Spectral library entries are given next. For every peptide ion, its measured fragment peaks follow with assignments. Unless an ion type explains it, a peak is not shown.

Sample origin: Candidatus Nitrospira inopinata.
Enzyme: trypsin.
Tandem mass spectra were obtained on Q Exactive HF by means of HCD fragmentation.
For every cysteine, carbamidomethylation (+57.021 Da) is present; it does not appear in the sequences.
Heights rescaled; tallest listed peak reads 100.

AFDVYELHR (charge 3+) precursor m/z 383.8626
{86.097, 10} [imm(L/I)],{88.040, 1} [imm(D)],{102.056, 13} [imm(E)],{110.072, 10} [imm(H)],{112.087, 1} [imm(R-NH3)],{120.081, 100} [imm(F)],
{136.076, 33} [imm(Y)],{156.593, 2} [y2^2],{175.119, 23} [y1],{187.108, 57} [internal DV-CO],{191.118, 45} [a2],{213.135, 2} [y3^2],
{215.103, 8} [internal DV],{219.113, 7} [b2],{235.108, 4} [internal FD-CO],{235.145, 6} [internal VY-CO],{251.151, 1} [internal LH],{263.103, 10} [internal FD],
{263.139, 2} [internal VY],{265.119, 6} [internal YE-CO],{268.651, 2} [y4-H2O^2],{277.657, 1} [y4^2],{293.114, 7} [internal YE],{295.152, 4} [y2-NH3],
{312.178, 14} [y2],{334.141, 2} [b3],{350.675, 2} [y5-NH3^2],{359.188, 11} [y5^2],{378.166, 1} [internal DVY],{408.237, 2} [y3-NH3],
{408.723, 2} [y6^2],{425.262, 25} [y3],{466.238, 2} [y7^2],{507.211, 1} [internal DVYE],{536.295, 3} [y4-H2O],{537.280, 1} [y4-NH3],
{554.305, 24} [y4],{700.345, 3} [y5-NH3],{717.369, 49} [y5],{816.437, 4} [y6],{931.470, 4} [y7]
Estimated confidence: 0.99

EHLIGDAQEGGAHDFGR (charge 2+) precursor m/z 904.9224
{157.109, 1} [y1-H2O],{158.093, 2} [y1-NH3],{175.119, 12} [y1],{199.181, 3} [internal LI-CO],{223.156, 3} [internal HL-CO],{227.176, 2} [internal LI],
{232.141, 6} [y2],{239.114, 4} [a2],{249.099, 55} [b2-H2O],{251.151, 6} [internal HL],{267.109, 95} [b2],{362.183, 35} [b3-H2O],
{364.234, 2} [internal HLI],{379.210, 42} [y3],{380.193, 100} [b3],{465.283, 4} [a4],{475.268, 6} [b4-H2O],{493.278, 10} [b4],
{494.237, 11} [y4],{532.288, 1} [b5-H2O],{550.298, 3} [b5],{614.272, 2} [y5-NH3],{631.297, 9} [y5],{647.316, 7} [b6-H2O],
{658.785, 2} [y13^2],{665.327, 6} [b6],{702.333, 3} [y6],{708.369, 2} [a7],{715.330, 3} [y14^2],{718.356, 3} [b7-H2O],
{736.365, 4} [b7],{759.355, 5} [y7],{771.870, 5} [y15^2],{799.353, 1} [y8-NH3],{816.376, 23} [y8],{831.892, 1} [y16-NH3^2],
{840.399, 4} [y16^2],{846.411, 2} [b8-H2O],{864.419, 2} [b8],{895.915, 9} [prec-H2O^2],{896.416, 12} [prec-NH3^2],{928.397, 2} [y9-NH3],
{945.419, 14} [y9],{975.452, 2} [b9-H2O],{993.461, 2} [b9],{1055.464, 2} [y10-H2O],{1056.454, 4} [y10-NH3],{1073.477, 9} [y10],
{1127.486, 3} [y11-NH3],{1144.516, 35} [y11],{1259.541, 11} [y12],{1299.541, 5} [y13-NH3],{1315.604, 2} [b13],{1316.565, 64} [y13],
{1412.627, 4} [b14-H2O],{1429.648, 42} [y14],{1525.706, 2} [y15-NH3],{1542.732, 22} [y15]
Estimated confidence: 0.99

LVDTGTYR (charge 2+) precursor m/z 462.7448
{72.082, 35} [imm(V)],{86.097, 91} [imm(L/I)],{112.088, 2} [imm(R-NH3)],{136.076, 2} [imm(Y)],{158.093, 2} [y1-NH3],{175.119, 13} [y1],
{185.165, 100} [a2],{187.108, 1} [internal VD-CO],{189.087, 1} [internal DT-CO],{213.160, 19} [b2],{215.104, 2} [internal VD],{217.083, 3} [internal DT],
{321.157, 4} [y2-NH3],{328.187, 4} [b3],{338.183, 2} [y2],{347.662, 1} [y6-H2O^2],{375.152, 1} [internal DTGT],{422.204, 1} [y3-NH3],
{439.231, 2} [y3],{479.226, 1} [y4-NH3],{496.252, 11} [y4],{579.290, 1} [y5-H2O],{597.300, 39} [y5],{694.317, 7} [y6-H2O],
{695.303, 3} [y6-NH3],{712.327, 77} [y6],{793.383, 2} [y7-H2O],{811.396, 9} [y7]
Estimated confidence: 0.99

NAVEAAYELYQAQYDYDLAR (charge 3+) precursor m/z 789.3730
{175.119, 40} [y1],{186.088, 56} [b2],{200.104, 16} [internal QA],{201.124, 6} [internal VE-CO],{207.114, 9} [internal AY-CO],{215.140, 6} [internal EL-CO],
{229.119, 17} [internal VE],{235.108, 9} [internal AY],{243.135, 6} [internal EL],{246.157, 15} [y2],{249.161, 8} [internal LY-CO],{251.103, 6} [internal YD-CO],
{257.162, 6} [a3],{267.147, 8} [b3-H2O],{268.130, 14} [b3-NH3],{272.125, 10} [internal EAA],{275.103, 5} [internal YE-H2O],{277.155, 7} [internal LY],
{279.098, 6} [internal YD],{285.156, 60} [b3],{292.130, 34} [internal YQ],{293.114, 18} [internal YE],{300.156, 17} [internal AVE],{306.146, 7} [internal AAY],
{328.162, 5} [internal QAQ],{359.241, 59} [y3],{363.168, 8} [internal YQA],{364.150, 13} [internal AYE],{371.193, 8} [internal AVEA],{394.125, 5} [internal DYD],
{405.212, 8} [internal LYQ],{406.197, 15} [internal YEL],{414.200, 15} [b4],{435.188, 10} [internal EAAY],{457.242, 5} [y4-NH3],{468.210, 6} [b5-NH3],
{474.267, 21} [y4],{477.237, 5} [internal AYEL],{485.236, 12} [b5],{513.239, 11} [y8-H2O^2],{539.246, 12} [b6-NH3],{556.274, 22} [b6],
{612.787, 12} [y10-H2O^2],{637.332, 75} [y5],{702.309, 9} [b7-NH3],{719.337, 12} [b7],{752.359, 62} [y6],{831.351, 9} [b8-NH3],
{848.375, 25} [b8],{915.422, 100} [y7],{944.440, 6} [b9-NH3],{961.455, 12} [b9],{1025.464, 13} [y8-H2O],{1026.456, 26} [y8-NH3],
{1043.481, 62} [y8],{1097.493, 6} [y9-NH3],{1114.518, 96} [y9],{1224.565, 6} [y10-H2O],{1225.553, 20} [y10-NH3],{1242.577, 35} [y10],
{1405.640, 31} [y11],{1518.721, 10} [y12],{1647.776, 8} [y13]
Estimated confidence: 0.99

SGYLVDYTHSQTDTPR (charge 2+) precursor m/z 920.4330
{136.076, 70} [imm(Y)],{175.119, 11} [y1],{185.165, 4} [internal LV-CO],{213.160, 2} [internal LV],{239.115, 2} [internal TH],{249.160, 4} [internal YL-CO],
{255.145, 7} [y2-NH3],{272.172, 14} [y2],{277.155, 4} [internal YL],{280.130, 2} [a3],{290.114, 2} [b3-H2O],{308.125, 100} [b3],
{328.188, 6} [internal LVD],{334.177, 4} [internal GYL],{355.210, 2} [y3-H2O],{373.220, 43} [y3],{393.214, 12} [a4],{403.199, 4} [b4-H2O],
{421.209, 36} [b4],{462.222, 3} [y8-H2O^2],{471.227, 9} [y8^2],{488.248, 4} [y4],{491.253, 2} [internal YLVD],{492.284, 5} [a5],
{502.267, 3} [b5-H2O],{520.279, 8} [b5],{521.750, 4} [y9^2],{589.296, 9} [y5],{594.277, 2} [y10-H2O^2],{603.281, 7} [y10^2],
{617.298, 2} [b6-H2O],{635.305, 4} [b6],{651.790, 2} [y11-H2O^2],{660.796, 11} [y11^2],{701.323, 3} [y12-H2O^2],{710.330, 12} [y12^2],
{717.354, 11} [y6],{757.866, 2} [y13-H2O^2],{766.871, 9} [y13^2],{786.376, 2} [y7-H2O],{798.367, 2} [b7],{804.386, 37} [y7],
{848.402, 3} [y14^2],{881.408, 2} [b8-H2O],{899.409, 2} [b8],{911.425, 7} [prec-H2O^2],{923.435, 3} [y8-H2O],{941.445, 39} [y8],
{1008.483, 2} [a9],{1018.466, 2} [b9-H2O],{1024.485, 3} [y9-H2O],{1036.475, 4} [b9],{1042.493, 35} [y9],{1123.509, 3} [b10],
{1187.551, 2} [y10-H2O],{1205.558, 32} [y10],{1302.573, 5} [y11-H2O],{1303.565, 5} [y11-NH3],{1320.585, 64} [y11],{1419.653, 30} [y12],
{1467.641, 6} [b13],{1532.739, 6} [y13]
Estimated confidence: 0.99

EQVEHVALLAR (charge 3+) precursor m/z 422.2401
{102.056, 21} [a1],{110.072, 51} [imm(H)],{157.134, 4} [internal AL-CO],{158.093, 6} [y1-NH3],{175.119, 40} [y1],{180.125, 3} [y3^2],
{185.129, 7} [internal AL],{201.124, 7} [internal VE-CO],{209.140, 15} [internal HV-CO],{229.119, 3} [internal VE],{229.130, 11} [y2-NH3],{237.135, 12} [internal HV],
{239.114, 2} [internal EH-CO],{240.098, 40} [b2-H2O],{241.082, 3} [b2-NH3],{246.157, 31} [y2],{249.099, 26} [internal EH-H2O],{258.109, 4} [b2],
{267.109, 22} [internal EH],{284.198, 2} [internal VAL],{298.213, 4} [internal ALL],{339.167, 6} [b3-H2O],{342.214, 6} [y3-NH3],{348.167, 13} [internal VEH-H2O],
{359.241, 53} [y3],{366.178, 31} [internal VEH],{390.249, 47} [y7^2],{445.765, 13} [y8-H2O^2],{454.770, 10} [y8^2],{465.247, 3} [internal VEHV],
{472.325, 47} [y4],{504.304, 10} [y9^2],{543.363, 100} [y5],{559.326, 2} [y10-H2O^2],{559.822, 15} [y10-NH3^2],{605.270, 11} [b5-H2O],
{623.280, 3} [b5],{642.431, 58} [y6],{704.337, 9} [b6-H2O],{775.375, 7} [b7-H2O],{779.490, 12} [y7],{908.531, 3} [y8]
Estimated confidence: 0.99